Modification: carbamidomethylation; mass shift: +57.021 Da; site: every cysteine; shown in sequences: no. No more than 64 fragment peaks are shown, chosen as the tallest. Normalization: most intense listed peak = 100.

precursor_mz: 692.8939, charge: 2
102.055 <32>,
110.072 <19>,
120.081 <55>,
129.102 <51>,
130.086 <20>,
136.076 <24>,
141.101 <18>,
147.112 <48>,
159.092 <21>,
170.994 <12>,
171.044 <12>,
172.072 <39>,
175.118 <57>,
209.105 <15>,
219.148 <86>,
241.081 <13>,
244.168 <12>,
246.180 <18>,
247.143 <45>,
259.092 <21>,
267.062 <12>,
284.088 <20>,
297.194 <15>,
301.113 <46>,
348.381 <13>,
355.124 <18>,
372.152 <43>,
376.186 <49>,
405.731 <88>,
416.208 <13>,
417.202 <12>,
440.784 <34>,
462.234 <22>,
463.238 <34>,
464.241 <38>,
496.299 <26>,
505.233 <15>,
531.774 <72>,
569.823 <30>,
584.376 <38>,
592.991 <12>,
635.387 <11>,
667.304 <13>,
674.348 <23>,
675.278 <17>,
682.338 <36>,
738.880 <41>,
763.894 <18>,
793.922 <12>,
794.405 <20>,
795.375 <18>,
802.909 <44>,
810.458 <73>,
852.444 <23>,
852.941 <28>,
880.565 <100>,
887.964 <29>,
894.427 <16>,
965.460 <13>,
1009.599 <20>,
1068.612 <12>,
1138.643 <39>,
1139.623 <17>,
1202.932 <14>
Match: FVEEPAKPQIVK
Assignment confidence: 0.99
Elemental formula: C65H105N15O18
Calculated monoisotopic mass: 1383.7762 Da
Mass error: -2.1 ppm
Matched intensity: 38%
Annotation:
y8	880.57
a2	219.15
imm. F	120.08
y1-H2O	129.10
b3	376.19
y1	147.11
b2	247.14
y10	1138.64
y5	584.38
y8++	440.78
imm. E	102.06
y10++	569.82
y9-H2O++	496.30
y9	1009.60
y1-NH3	130.09
y2	246.18
int(PAK)	297.19
b4	505.23
int(PAKPQI)	635.39

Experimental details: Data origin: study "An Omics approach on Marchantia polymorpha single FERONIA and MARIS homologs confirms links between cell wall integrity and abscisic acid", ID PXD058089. The sample was sourced from Marchantia polymorpha. Sample details: run type: fraction series; material: thallus with rhizoids; pooled conditions: Tak-1, Tak-2, Mpfer-1, Mpmri-1; extract: strong cation exchange fractionation; fraction: SCX fraction 7. Proteins were digested with trypsin. Setup: Q Exactive Plus, HCD.